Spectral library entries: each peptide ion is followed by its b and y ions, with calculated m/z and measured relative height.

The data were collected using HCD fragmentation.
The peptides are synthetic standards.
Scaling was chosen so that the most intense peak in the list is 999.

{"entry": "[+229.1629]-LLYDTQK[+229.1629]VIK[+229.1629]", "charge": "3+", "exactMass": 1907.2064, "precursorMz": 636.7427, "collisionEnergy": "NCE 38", "mz": [343.254, 376.276, 456.338, 473.347, 489.360, 537.376, 587.900, 619.402, 645.413, 660.900, 710.434, 726.945, 734.429, 766.976, 783.487, 835.476, 945.686, 963.535, 1174.792, 1289.819], "intensity": [519, 450, 330, 150, 320, 70, 999, 110, 160, 280, 200, 290, 569, 160, 450, 40, 30, 50, 20, 20], "ann": ["b1", "y1", "b2", "y4++", "y2", "y5++", "y6++", "b3", "y7++", "b7++", "b8++", "y8++", "b4", "b9++", "y9++", "b5", "y4", "b6", "y6", "y7"]}

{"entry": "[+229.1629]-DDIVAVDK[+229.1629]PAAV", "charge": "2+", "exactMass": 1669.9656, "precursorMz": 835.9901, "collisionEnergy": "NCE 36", "mz": [345.197, 357.213, 460.224, 573.308, 657.887, 672.377, 714.471, 741.932, 743.414, 777.451, 829.498, 842.482, 928.567, 957.509, 999.604, 1098.672, 1211.756], "intensity": [280, 90, 999, 460, 460, 370, 599, 280, 380, 250, 160, 200, 140, 539, 180, 110, 70], "ann": ["b1", "y4", "b2", "b3", "b8++", "b4", "y5", "b10++", "b5", "b11++", "y6", "b6", "y7", "b7", "y8", "y9", "y10"]}

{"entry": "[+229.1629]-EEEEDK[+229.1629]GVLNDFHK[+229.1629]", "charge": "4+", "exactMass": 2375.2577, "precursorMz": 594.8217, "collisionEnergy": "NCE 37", "mz": [257.171, 330.705, 359.213, 376.276, 388.219, 445.240, 488.255, 501.782, 505.973, 513.335, 551.316, 609.816, 630.344, 638.327, 660.403, 667.670, 673.358, 687.861, 744.403, 746.341, 775.430, 801.425, 858.938, 861.368, 889.473, 932.472, 1002.557], "intensity": [589, 280, 40, 929, 40, 50, 40, 40, 40, 490, 20, 110, 20, 430, 100, 30, 50, 420, 230, 50, 70, 140, 999, 120, 70, 130, 30], "ann": ["y2++", "y3++", "b1", "y1", "y4++", "y5++", "b2", "y6++", "y9+++", "y2", "y7++", "b6++", "y12+++", "b7++", "y3", "b13+++", "y13+++", "b8++", "b9++", "b4", "y4", "b10++", "b11++", "b5", "y5", "b12++", "y6"]}

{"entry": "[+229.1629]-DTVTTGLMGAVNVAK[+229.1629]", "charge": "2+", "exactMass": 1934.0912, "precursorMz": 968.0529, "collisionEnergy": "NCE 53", "mz": [345.197, 376.276, 446.245, 447.313, 545.313, 546.381, 646.361, 660.424, 747.409, 804.430, 917.514, 1048.555, 1105.576], "intensity": [999, 150, 659, 130, 290, 20, 150, 20, 90, 250, 80, 10, 20], "ann": ["b1", "y1", "b2", "y2", "b3", "y3", "b4", "y4", "b5", "b6", "b7", "b8", "b9"]}

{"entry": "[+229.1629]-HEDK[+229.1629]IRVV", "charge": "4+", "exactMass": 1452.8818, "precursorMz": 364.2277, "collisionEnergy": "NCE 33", "mz": [118.086, 184.118, 217.155, 248.639, 306.153, 323.524, 361.218, 367.229, 373.256, 413.252, 422.303, 446.275, 479.816, 484.782, 486.340, 496.272, 541.324, 544.337, 611.299], "intensity": [80, 649, 50, 140, 450, 190, 40, 999, 260, 160, 649, 40, 789, 260, 250, 70, 70, 699, 60], "ann": ["y1", "b1++", "y2", "b2++", "b3++", "b4+++", "b5+++", "b1", "y3", "b6+++", "y5++", "b7+++", "y6++", "b4++", "y4", "b2", "b5++", "y7++", "b3"]}

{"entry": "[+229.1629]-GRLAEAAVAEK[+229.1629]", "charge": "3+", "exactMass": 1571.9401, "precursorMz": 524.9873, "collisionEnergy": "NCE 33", "mz": [222.150, 278.692, 288.681, 314.211, 338.216, 376.276, 378.732, 414.250, 443.293, 449.769, 499.303, 505.318, 534.822, 576.355, 599.343, 675.424, 746.461, 756.457, 817.498, 827.494, 898.531, 946.541, 997.599, 1017.578, 1068.636, 1197.679], "intensity": [130, 40, 70, 60, 50, 490, 529, 340, 10, 899, 849, 529, 400, 999, 210, 200, 90, 30, 100, 30, 90, 10, 40, 10, 20, 20], "ann": ["b2++", "b3++", "y3++", "b4++", "y4++", "y1", "b5++", "b6++", "b2", "b7++", "b8++", "y2", "b9++", "y3", "b10++", "y4", "y5", "b5", "y6", "b6", "b7", "y7", "b8", "y8", "b9", "b10"]}

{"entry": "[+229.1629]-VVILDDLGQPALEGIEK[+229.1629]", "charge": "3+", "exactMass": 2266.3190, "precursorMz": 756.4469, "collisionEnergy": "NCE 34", "mz": [329.239, 376.276, 428.307, 459.279, 505.318, 541.391, 543.324, 618.402, 654.475, 675.424, 769.502, 804.466, 884.529, 917.551, 988.588, 997.613, 1054.635, 1085.640, 1182.693, 1270.720, 1350.783], "intensity": [80, 360, 180, 20, 709, 400, 430, 180, 200, 899, 170, 509, 999, 220, 80, 250, 210, 519, 619, 10, 20], "ann": ["b1", "y1", "b2", "y6++", "y2", "b3", "y8++", "y3", "b4", "y4", "b5", "y5", "b6", "y6", "y7", "b7", "b8", "y8", "b9", "y10", "b11"]}

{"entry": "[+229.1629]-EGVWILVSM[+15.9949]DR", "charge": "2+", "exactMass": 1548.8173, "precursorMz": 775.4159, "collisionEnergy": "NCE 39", "mz": [175.119, 290.146, 359.213, 416.234, 515.303, 701.382, 814.466, 927.550, 1026.619], "intensity": [999, 133, 400, 333, 666, 666, 733, 466, 200], "ann": ["y1", "y2", "b1", "b2", "b3", "b4", "b5", "b6", "b7"]}

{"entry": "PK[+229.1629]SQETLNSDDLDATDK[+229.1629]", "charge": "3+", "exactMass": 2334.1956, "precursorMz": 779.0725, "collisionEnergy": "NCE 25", "mz": [376.276, 400.229, 450.753, 455.318, 491.303, 507.295, 564.317, 592.350, 607.833, 661.817, 663.387, 665.346, 670.409, 718.359, 722.859, 778.414, 799.451, 836.915, 872.434, 891.498, 900.499, 922.957, 980.471, 1006.525, 1013.583, 1121.552, 1127.626, 1208.584, 1322.627], "intensity": [50, 30, 50, 20, 70, 40, 50, 140, 30, 10, 130, 60, 20, 10, 150, 999, 30, 130, 50, 50, 20, 20, 10, 50, 40, 50, 20, 60, 60], "ann": ["y1", "b5++", "b6++", "b2", "y2", "b7++", "b8++", "y3", "b9++", "y10++", "y4", "b10++", "b4", "y11++", "b11++", "y5", "b5", "b13++", "b14++", "y6", "b6", "b15++", "b16++", "y7", "b7", "y8", "b8", "y9", "y10"]}

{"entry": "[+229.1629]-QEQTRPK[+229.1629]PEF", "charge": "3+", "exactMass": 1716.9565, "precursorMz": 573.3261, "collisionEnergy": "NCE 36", "mz": [120.081, 166.086, 295.129, 358.229, 392.182, 423.750, 436.743, 485.269, 487.271, 552.324, 615.330, 616.353, 680.875, 716.378, 749.440, 846.492, 872.479, 969.531], "intensity": [150, 120, 40, 310, 370, 40, 589, 30, 599, 160, 470, 500, 320, 240, 190, 999, 60, 90], "ann": ["imm. F", "y1", "y2", "b1", "y3", "y5++", "b5++", "b6++", "b2", "y7++", "b3", "y8++", "y9++", "b4", "y4", "y5", "b5", "b6"]}

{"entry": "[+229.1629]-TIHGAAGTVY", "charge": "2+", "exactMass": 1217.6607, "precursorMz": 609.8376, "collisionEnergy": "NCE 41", "mz": [182.081, 281.150, 331.218, 355.213, 390.732, 419.243, 444.302, 581.361, 638.382, 709.419, 780.457, 837.478], "intensity": [75, 38, 226, 999, 340, 264, 698, 264, 245, 189, 75, 94], "ann": ["y1", "y2", "b1", "b5++", "b6++", "b7++", "b2", "b3", "b4", "b5", "b6", "b7"]}

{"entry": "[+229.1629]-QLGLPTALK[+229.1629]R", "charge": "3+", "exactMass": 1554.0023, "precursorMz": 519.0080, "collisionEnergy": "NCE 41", "mz": [175.119, 266.692, 323.234, 358.229, 358.753, 457.803, 471.313, 514.345, 528.334, 532.377, 542.856, 599.398, 641.418, 645.461, 690.953, 716.498, 738.471, 817.546, 839.519, 910.556, 914.598, 1023.640, 1027.682, 1084.704, 1197.788], "intensity": [529, 20, 30, 619, 50, 260, 220, 50, 999, 30, 170, 300, 739, 30, 150, 50, 20, 80, 70, 90, 559, 70, 40, 160, 140], "ann": ["y1", "y2++", "y3++", "b1", "y4++", "y6++", "b2", "y7++", "b3", "y2", "y8++", "y9++", "b4", "y3", "b9++", "y4", "b5", "y5", "b6", "b7", "y6", "b8", "y7", "y8", "y9"]}

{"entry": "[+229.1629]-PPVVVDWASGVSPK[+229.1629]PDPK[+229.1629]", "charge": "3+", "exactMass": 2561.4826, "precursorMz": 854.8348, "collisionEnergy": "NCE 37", "mz": [327.223, 376.276, 473.328, 523.344, 570.363, 613.879, 622.413, 663.413, 685.408, 691.924, 721.481, 735.440, 770.959, 836.508, 863.998, 939.548, 1022.587, 1045.588, 1093.624, 1139.719, 1226.751, 1237.678, 1336.746, 1423.778], "intensity": [20, 130, 999, 80, 120, 110, 120, 20, 110, 20, 70, 20, 20, 220, 30, 70, 30, 180, 30, 40, 40, 40, 30, 20], "ann": ["b1", "y1", "y2", "b3", "y6++", "y7++", "b4", "y8++", "y4", "y9++", "b5", "y10++", "y11++", "b6", "y12++", "b14++", "b7", "b16++", "b8", "y6", "y7", "b10", "b11", "b12"]}

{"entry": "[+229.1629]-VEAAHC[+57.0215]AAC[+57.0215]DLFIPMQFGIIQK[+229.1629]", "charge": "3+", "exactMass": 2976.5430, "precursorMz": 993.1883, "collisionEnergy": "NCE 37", "mz": [329.239, 369.211, 376.276, 449.226, 458.281, 484.745, 504.334, 520.263, 529.318, 600.279, 600.355, 617.418, 657.792, 714.334, 730.502, 737.414, 787.524, 897.445, 934.592, 968.482, 1039.519, 1062.651, 1193.691, 1290.744, 1314.577, 1403.828, 1574.729], "intensity": [30, 80, 210, 150, 30, 200, 160, 200, 30, 50, 90, 170, 999, 240, 40, 110, 120, 40, 100, 40, 40, 40, 20, 220, 40, 40, 20], "ann": ["b1", "b5++", "y1", "b6++", "b2", "b7++", "y2", "b8++", "b3", "b9++", "b4", "y3", "b10++", "b11++", "y4", "b5", "y5", "b6", "y6", "b7", "b8", "y7", "y8", "y9", "b10", "y10", "b12"]}